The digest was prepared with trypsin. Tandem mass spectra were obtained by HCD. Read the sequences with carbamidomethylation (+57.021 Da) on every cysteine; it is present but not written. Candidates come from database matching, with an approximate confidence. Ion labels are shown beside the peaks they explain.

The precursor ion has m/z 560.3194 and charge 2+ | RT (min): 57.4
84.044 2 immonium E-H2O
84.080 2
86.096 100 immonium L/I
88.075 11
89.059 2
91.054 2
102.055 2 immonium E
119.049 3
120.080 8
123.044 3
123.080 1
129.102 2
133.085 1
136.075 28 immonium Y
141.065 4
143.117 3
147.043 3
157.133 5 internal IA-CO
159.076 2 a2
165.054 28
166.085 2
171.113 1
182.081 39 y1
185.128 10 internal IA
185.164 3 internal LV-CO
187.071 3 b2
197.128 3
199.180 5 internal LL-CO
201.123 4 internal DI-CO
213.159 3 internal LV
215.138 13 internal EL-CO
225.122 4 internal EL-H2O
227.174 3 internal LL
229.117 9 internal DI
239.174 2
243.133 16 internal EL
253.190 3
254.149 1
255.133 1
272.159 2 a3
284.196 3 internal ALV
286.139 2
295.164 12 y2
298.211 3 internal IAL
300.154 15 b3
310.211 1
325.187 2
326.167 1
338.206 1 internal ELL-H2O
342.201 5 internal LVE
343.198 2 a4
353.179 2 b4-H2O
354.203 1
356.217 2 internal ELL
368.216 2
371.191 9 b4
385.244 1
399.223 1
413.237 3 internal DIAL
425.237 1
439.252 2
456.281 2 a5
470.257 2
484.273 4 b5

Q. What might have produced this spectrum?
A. ADIALVELLY
Confidence in the match: confident, 99%

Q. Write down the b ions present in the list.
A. b2, b3, b4 and b5.

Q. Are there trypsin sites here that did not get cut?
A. It has none.

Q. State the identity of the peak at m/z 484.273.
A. m/z 484.273 corresponds to b5, i.e. the first 5 residues (ADIAL), charge 1+.